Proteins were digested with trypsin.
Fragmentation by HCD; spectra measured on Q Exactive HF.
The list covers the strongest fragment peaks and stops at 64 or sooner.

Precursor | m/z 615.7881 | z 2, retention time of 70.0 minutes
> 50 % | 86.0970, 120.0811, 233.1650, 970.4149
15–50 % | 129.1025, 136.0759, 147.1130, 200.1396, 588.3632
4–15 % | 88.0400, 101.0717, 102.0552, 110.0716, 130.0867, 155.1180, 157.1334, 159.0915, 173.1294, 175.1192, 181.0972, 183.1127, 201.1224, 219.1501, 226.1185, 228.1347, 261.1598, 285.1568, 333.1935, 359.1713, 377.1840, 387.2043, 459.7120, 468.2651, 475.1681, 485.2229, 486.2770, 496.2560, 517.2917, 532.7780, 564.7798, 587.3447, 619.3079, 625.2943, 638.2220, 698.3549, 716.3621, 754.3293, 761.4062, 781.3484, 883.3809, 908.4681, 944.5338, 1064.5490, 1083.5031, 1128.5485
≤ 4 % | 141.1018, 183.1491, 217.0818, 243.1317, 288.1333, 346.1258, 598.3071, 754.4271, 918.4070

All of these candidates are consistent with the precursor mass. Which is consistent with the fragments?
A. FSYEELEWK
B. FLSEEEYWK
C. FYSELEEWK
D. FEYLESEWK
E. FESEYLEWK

FLSEEEYWK, listed as B. Match counts for b and y ions: 3 for A, 9 for B, 3 for C, 3 for D and 3 for E.

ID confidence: very strong, 99%
Labelled peaks:
- imm(L/I), 86.0970
- imm(E), 102.0552
- imm(F), 120.0811
- y1-H2O, 129.1025
- y1-NH3, 130.0867
- imm(Y), 136.0759
- y1, 147.1130
- imm(W), 159.0915
- int(LS-CO), 173.1294
- int(LS-H2O), 183.1127
- int(LS), 201.1224
- int(SE), 217.0818
- a2, 233.1650
- b2, 261.1598
- y2, 333.1935
- int(SEE), 346.1258
- int(SEEE), 475.1681
- y3, 496.2560
- y4, 625.2943
- y5, 754.3293
- y6, 883.3809
- y7, 970.4149
- y8, 1083.5031